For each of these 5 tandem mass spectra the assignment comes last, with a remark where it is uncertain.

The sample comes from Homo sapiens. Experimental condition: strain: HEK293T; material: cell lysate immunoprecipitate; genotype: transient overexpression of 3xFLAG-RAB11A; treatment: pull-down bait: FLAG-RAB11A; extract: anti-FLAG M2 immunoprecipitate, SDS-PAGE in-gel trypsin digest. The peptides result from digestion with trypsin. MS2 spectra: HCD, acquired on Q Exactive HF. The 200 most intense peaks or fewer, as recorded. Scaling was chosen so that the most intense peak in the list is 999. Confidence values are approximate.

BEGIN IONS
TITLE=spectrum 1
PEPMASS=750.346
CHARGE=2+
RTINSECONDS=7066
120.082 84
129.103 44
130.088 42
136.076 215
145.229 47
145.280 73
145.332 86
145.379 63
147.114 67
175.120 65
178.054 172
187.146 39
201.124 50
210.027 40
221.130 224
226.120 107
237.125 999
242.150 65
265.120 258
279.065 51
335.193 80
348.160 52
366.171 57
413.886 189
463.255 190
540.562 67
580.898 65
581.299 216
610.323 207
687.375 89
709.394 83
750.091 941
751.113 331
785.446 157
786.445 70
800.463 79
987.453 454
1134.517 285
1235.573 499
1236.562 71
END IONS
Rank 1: TYTFDM[Dioxidation]VFGASTK (confidence 0.90)
Calculated monoisotopic mass: 1498.6650 Da; Bonds covered: 8 of 12; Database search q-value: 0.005; Stretches of unproven order: T1-Y2, D5-M6, G9-A10, S11-T12
Ion assignments: F immonium (120.082), y1-H2O (129.103), y1-NH3 (130.088), Y immonium (136.076), y1 (147.114), a2 (237.125), b2 (265.120), int. DM[Dioxidation] (279.065), y3 (335.193), b3-H2O (348.160), b3 (366.171), y5 (463.255), y6 (610.323), y7 (709.394), y9 (987.453), y10 (1134.517), y11 (1235.573)

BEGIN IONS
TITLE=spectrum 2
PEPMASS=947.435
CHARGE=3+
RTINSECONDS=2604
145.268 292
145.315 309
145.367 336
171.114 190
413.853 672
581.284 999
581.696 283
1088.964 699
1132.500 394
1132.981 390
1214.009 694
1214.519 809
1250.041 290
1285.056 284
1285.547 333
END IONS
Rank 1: GLVAAYSGESDSEEEQERGGPEREEK as its M+2 isotope (confidence 0.60) / something unlisted (confidence 0.40)
Ion assignments: b2 (171.114), y19++ (1088.964), y20++ (1132.500), y21++ (1214.009), y21++ iso1 (1214.519), y23++ (1285.056), y23++ iso1 (1285.547)

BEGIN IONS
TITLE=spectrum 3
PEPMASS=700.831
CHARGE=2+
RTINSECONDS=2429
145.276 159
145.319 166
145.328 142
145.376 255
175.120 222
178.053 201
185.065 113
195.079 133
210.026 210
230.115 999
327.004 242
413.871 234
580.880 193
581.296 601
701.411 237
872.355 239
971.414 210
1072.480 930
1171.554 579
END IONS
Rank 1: TQVTVQYM[Dioxidation]QDR (confidence 0.85) / something unlisted (confidence 0.15)
Calculated monoisotopic mass: 1399.6402 Da; Bonds covered: 5 of 10; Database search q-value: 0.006; Stretches of unproven order: T1-Q2, Q6-D10
Ion assignments: y1 (175.120), b2 (230.115), y6 (872.355), y7 (971.414), y8 (1072.480), y9 (1171.554)

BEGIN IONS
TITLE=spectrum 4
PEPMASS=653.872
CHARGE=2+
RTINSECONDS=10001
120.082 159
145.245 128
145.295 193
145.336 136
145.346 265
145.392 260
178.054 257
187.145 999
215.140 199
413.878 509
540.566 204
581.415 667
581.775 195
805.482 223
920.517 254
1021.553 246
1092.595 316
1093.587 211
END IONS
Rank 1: TLATDILM[Dioxidation]GVLK (confidence 0.35) / something unlisted (confidence 0.65)
Ion assignments: a2 (187.145), b2 (215.140), y7 (805.482), y8 (920.517), y9 (1021.553), y10 (1092.595)

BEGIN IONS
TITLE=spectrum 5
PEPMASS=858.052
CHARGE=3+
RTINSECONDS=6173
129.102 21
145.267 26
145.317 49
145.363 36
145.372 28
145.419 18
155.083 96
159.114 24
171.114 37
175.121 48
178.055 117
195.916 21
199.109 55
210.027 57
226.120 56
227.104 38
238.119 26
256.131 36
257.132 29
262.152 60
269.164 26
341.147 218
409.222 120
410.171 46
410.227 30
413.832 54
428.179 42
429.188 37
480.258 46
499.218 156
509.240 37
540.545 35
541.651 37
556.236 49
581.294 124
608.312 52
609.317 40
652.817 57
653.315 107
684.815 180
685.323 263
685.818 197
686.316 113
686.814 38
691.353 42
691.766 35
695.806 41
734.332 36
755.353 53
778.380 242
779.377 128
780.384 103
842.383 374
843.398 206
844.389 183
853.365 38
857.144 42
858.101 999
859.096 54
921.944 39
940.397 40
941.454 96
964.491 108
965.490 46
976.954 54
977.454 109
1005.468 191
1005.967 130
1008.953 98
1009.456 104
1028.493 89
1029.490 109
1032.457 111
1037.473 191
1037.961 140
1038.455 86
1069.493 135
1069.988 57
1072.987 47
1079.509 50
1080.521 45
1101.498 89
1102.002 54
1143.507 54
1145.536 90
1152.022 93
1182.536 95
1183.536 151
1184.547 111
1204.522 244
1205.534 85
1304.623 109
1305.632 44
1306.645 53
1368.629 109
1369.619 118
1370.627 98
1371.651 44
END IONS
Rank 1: GDPTGAGPEASLEPGADSVSM[Oxidation]QAFSR + a sodium ion in place of a proton (+21.982 Da) (site open) (confidence 0.90)
Ion assignments: y1 (175.121), int. AGP (226.120), int. PTG-H2O (238.119), int. PTG (256.131), y2 (262.152), int. PGAD (341.147), y3 (409.222), b5-H2O (410.171), y3 iso1 (410.227), b5 (428.179), y4 (480.258), b6 (499.218), b7 (556.236), y5 (608.312), y5 iso1 (609.317), y13-CH4SO++ (652.817), y13++ (684.815), y13++ iso1 (685.323), y13++ iso2 (685.818), y13++ iso3 (686.316), y6-CH4SO (691.353), y6 (755.353), y7 (842.383), b10 (853.365), b11 (940.397), y8 (941.454), y9-CH4SO (964.491), y9-CH4SO iso1 (965.490), y19-CH4SO++ (976.954), y19-CH4SO++ iso1 (977.454), y20-CH4SO++ (1005.468), y20-CH4SO++ iso1 (1005.967), y19++ (1008.953), y19++ iso1 (1009.456), y9 (1028.493), y9 iso1 (1029.490), y20++ (1037.473), y22-CH4SO++ (1069.493), y22-CH4SO++ iso1 (1069.988), y21++ (1072.987), y10-CH4SO (1079.509), y10-CH4SO iso1 (1080.521), y22++ (1101.498), y22++ iso1 (1102.002), y10 (1143.507), y23++ (1152.022), b13 (1204.522), b13 iso1 (1205.534), y13-CH4SO (1304.623), y13-CH4SO iso1 (1305.632), y13-CH4SO iso2 (1306.645), y13 (1368.629)